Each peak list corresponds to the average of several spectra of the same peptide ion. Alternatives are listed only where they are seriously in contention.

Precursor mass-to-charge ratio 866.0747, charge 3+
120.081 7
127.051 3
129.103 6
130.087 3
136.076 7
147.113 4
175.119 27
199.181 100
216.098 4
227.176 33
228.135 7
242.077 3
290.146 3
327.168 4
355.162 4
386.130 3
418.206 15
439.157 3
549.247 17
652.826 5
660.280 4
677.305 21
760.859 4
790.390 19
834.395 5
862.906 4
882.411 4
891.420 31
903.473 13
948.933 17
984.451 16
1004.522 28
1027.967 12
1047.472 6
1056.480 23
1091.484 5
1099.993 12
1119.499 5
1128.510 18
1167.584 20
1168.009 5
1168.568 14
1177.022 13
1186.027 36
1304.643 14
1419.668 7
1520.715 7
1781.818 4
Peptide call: LLNGSGSADGGFTDHYTLLQMGADR
Assignment confidence: very strong, 99%
Mods: none
Formula: C110H170N32O39S
Monoisotopic mass: 2595.2024 Da
Order taken from the database: G22-A23
Ion assignments: F immonium (120.081), Y immonium (136.076), y1 (175.119), a2 (199.181), int(GSA) (216.098), b2 (227.176), int(LN) (228.135), y2 (290.146), y4 (418.206), y5 (549.247), y11²⁺ (652.826), y6-NH3 (660.280), y6 (677.305), y13²⁺ (760.859), y7 (790.390), y14²⁺ (834.395), y15²⁺ (862.906), y16-H2O²⁺ (882.411), y16²⁺ (891.420), y8 (903.473), y17²⁺ (948.933), y18²⁺ (984.451), y9 (1004.522), y19²⁺ (1027.967), y20-H2O²⁺ (1047.472), y20²⁺ (1056.480), y21-NH3²⁺ (1091.484), y21²⁺ (1099.993), y22-H2O²⁺ (1119.499), y22²⁺ (1128.510), y10 (1167.584), y23-NH3²⁺ (1177.022), y11 (1304.643), y12 (1419.668), y13 (1520.715), y16 (1781.818)

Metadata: Sample species: Escherichia coli. Fragmentation type: HCD.